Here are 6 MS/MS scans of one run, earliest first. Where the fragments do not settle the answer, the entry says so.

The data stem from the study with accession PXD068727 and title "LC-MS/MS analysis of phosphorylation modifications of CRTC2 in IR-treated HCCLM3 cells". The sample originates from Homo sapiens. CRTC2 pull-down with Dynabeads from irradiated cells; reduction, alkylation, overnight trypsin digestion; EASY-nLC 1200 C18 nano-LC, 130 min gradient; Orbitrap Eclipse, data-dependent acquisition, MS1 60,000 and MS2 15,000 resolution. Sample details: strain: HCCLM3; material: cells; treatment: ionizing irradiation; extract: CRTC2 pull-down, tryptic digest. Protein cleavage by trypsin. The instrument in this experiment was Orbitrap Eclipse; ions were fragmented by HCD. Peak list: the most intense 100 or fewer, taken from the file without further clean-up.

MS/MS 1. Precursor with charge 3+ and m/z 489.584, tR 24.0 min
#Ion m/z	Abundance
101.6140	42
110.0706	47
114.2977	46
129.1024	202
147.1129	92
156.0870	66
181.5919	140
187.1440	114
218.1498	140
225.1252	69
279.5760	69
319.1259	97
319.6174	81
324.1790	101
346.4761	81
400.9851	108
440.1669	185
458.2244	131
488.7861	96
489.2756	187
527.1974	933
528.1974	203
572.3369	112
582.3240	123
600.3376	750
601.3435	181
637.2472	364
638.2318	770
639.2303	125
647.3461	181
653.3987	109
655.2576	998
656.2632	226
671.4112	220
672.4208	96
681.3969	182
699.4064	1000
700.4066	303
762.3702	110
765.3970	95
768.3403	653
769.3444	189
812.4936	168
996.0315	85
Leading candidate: KIEATGVIQSC(cys)AK [90%]
Formula: C60H107N17O21S2
Theoretical neutral mass: 1465.7269 Da
Protein match: Pericentriolar material 1 protein (PCM1, Q15154)
Residues whose order the peaks leave open: K1-G6
Fragment matches:
129.10 → y1-18
147.11 → y1
218.15 → y2
319.13 → y5-18^2
319.62 → y5-17^2
440.17 → y3
527.20 → y4
528.20 → y4 isotope
582.32 → b6-18
600.34 → b6
601.34 → b6 isotope
637.25 → y5-18
638.23 → y5-17
639.23 → y5-17 isotope
655.26 → y5
656.26 → y5 isotope
671.41 → a7
672.42 → a7 isotope
681.40 → b7-18
699.41 → b7
700.41 → b7 isotope
768.34 → y6
769.34 → y6 isotope
812.49 → b8

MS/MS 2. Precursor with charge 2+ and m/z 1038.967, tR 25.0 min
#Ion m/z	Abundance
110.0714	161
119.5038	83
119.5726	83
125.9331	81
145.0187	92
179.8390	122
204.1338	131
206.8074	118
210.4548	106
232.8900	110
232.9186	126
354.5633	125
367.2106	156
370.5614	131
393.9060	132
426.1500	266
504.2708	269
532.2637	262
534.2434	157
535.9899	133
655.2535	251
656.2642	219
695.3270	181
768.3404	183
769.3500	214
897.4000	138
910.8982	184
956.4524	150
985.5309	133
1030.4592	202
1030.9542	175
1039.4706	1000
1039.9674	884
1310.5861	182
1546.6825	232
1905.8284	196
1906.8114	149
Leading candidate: TGVHHYSGNNIELGTAC(cys)GK [40%]
Fragment matches:
110.07 → immonium H
204.13 → y2
426.15 → y3
504.27 → a5
532.26 → b5
534.24 → b10^2
655.25 → y6
695.33 → b6
768.34 → y7
1030.46 → p-17^2
1030.95 → p-17^2 isotope

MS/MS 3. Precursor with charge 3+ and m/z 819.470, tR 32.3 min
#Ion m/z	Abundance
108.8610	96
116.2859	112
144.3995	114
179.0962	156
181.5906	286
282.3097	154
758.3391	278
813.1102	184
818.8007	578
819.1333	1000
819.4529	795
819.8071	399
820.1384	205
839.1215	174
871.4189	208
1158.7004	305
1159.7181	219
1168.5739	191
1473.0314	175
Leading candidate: QRAEGTDIPTVKPLKPRPEPPK via the M+2 peak [60%]
Fragment matches:
758.34 → b7
813.11 → p-17^3
818.80 → p^3
819.13 → p^3 isotope
871.42 → b8
1158.70 → y10
1168.57 → b11

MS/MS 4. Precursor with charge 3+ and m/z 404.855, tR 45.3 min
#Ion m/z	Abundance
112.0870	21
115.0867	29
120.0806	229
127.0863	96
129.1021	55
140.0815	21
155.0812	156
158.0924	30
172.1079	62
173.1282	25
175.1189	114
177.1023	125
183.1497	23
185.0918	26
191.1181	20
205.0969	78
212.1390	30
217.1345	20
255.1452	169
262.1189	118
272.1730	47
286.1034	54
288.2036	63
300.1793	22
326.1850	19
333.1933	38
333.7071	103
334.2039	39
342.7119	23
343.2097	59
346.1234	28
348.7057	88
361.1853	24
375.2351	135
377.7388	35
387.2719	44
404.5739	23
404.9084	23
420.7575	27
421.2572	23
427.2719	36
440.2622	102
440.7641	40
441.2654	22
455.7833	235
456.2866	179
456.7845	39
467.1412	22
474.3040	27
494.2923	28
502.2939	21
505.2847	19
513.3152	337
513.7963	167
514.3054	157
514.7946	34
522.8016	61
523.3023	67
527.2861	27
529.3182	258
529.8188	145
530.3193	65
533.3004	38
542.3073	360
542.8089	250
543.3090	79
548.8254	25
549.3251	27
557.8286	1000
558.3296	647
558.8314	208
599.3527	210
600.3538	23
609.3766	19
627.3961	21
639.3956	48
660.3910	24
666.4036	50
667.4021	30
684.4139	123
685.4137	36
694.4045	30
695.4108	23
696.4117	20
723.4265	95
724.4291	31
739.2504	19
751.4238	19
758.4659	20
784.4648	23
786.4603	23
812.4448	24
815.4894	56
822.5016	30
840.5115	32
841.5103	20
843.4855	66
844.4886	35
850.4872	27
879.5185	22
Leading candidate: C(cys)PFTGNVSIR [35%]
Fragment matches:
112.09 → immonium R-17
120.08 → immonium F
158.09 → y1-17
175.12 → y1
288.20 → y2
375.24 → y3
467.14 → b3
474.30 → y4
739.25 → b6

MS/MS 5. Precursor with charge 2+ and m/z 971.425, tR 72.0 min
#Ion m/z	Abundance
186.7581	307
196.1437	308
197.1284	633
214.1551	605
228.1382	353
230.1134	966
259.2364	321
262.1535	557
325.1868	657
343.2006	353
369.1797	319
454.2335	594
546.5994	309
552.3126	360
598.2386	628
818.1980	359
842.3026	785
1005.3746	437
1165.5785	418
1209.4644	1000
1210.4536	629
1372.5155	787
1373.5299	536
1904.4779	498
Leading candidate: QITQVYGFYDEC(cys)QTK [40%]
Fragment matches:
214.16 → a2
228.14 → QV internal
230.11 → TQ internal
325.19 → b3-18
343.20 → b3
454.23 → b4-17
552.31 → b5-18
598.24 → y4
842.30 → y6
1005.37 → y7
1209.46 → y9
1372.52 → y10
1373.53 → y10 isotope

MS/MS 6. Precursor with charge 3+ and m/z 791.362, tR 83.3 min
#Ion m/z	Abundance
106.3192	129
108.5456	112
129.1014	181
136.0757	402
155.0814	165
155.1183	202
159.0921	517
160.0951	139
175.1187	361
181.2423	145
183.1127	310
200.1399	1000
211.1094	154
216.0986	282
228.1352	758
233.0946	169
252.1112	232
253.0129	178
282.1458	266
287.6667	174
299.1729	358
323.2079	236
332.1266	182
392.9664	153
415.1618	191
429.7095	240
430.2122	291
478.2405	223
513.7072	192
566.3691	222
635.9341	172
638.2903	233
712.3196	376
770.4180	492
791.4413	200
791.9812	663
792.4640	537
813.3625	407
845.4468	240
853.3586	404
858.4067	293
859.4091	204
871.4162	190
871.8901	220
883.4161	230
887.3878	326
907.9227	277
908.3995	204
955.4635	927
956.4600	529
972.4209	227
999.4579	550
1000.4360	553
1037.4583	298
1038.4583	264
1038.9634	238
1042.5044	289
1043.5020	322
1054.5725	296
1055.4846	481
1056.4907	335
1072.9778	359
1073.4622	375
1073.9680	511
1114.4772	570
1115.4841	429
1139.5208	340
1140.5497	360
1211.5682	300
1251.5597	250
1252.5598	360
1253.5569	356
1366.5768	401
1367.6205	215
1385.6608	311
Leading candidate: NLAMEATYINHNFSQQC(cys)LR [80%]
Fragment matches:
136.08 → immonium Y
175.12 → y1
200.14 → a2
211.11 → b2-17
228.14 → b2
282.15 → b3-17
299.17 → b3
332.13 → AME internal
430.21 → b4
853.36 → y6
871.89 → y13^2
1000.44 → y7
1037.46 → y16^2
1072.98 → y17^2
1114.48 → y8
1115.48 → y8 isotope
1251.56 → y9
1252.56 → y9 isotope
1253.56 → y9 2nd isotope